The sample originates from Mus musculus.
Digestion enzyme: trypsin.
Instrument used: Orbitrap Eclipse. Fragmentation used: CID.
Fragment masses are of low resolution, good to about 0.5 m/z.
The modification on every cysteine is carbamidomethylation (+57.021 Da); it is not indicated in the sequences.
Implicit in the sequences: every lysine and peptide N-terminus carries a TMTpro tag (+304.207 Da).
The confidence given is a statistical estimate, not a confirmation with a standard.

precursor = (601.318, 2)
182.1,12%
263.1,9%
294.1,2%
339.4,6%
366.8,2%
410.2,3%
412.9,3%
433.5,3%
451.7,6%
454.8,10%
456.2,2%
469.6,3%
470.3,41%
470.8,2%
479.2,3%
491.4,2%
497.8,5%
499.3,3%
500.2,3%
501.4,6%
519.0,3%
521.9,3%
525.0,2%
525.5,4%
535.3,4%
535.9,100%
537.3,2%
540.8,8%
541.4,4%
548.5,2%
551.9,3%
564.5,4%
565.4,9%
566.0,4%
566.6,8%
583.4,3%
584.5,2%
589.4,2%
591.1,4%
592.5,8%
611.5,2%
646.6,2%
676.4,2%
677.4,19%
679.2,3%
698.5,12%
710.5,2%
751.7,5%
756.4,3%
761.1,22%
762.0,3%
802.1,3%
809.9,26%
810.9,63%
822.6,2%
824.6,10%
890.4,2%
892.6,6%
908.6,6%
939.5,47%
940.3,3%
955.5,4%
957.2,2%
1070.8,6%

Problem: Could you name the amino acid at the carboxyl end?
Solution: Residue: leucine or isoleucine (L/I).

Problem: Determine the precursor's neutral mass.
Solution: It comes to 1200.621 Da, via (m/z − 1.00728) × 2.

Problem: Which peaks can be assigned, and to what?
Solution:
y(2): 263.1
b(3): 677.4
b(4): 824.6
b(5): 939.5

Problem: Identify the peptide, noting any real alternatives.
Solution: QMIFDML
Confidence in the match: very high, 98%
Also possible: none found

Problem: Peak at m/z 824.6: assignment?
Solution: m/z 824.6 is identified as b(4), representing the first 4 residues (QMIF), charge 1+.